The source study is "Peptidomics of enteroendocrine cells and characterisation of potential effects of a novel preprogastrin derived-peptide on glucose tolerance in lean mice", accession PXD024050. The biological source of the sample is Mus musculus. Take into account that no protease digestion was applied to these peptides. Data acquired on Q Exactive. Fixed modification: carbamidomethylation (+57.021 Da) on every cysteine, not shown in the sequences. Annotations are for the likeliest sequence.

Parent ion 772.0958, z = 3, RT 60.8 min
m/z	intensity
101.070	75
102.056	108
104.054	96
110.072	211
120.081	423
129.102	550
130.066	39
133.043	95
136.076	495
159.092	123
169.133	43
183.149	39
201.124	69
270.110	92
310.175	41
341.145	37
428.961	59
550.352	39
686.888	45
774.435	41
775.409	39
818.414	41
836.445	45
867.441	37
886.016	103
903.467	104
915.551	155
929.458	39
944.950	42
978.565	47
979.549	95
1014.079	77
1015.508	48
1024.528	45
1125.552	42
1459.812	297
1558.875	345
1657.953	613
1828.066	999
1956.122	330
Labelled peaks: [(550.352, "y10^2+"), (686.888, "y13^2+"), (1459.812, "y14"), (1558.875, "y15"), (1657.953, "y16"), (886.016, "y17^2+"), (1828.066, "y18"), (1956.122, "y19"), (978.565, "y19^2+"), (1014.079, "y20^2+"), (201.124, "y2-H2O"), (270.110, "b3-H2O"), (341.145, "b4-H2O"), (102.056, "a1"), (101.070, "Imm-Q")]
Putative peptide: EGTAQGLVVSTGDRTIIGRIASL
Certainty: good, 90%
PTMs: none; Molecular formula: C98H172N30O34; Theoretical neutral mass: 2313.2652 Da; Bond coverage: 9 of 22; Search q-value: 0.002; Organism: Mus musculus; Residues whose order the peaks leave open: E1-T3, T11-D13, R14-L23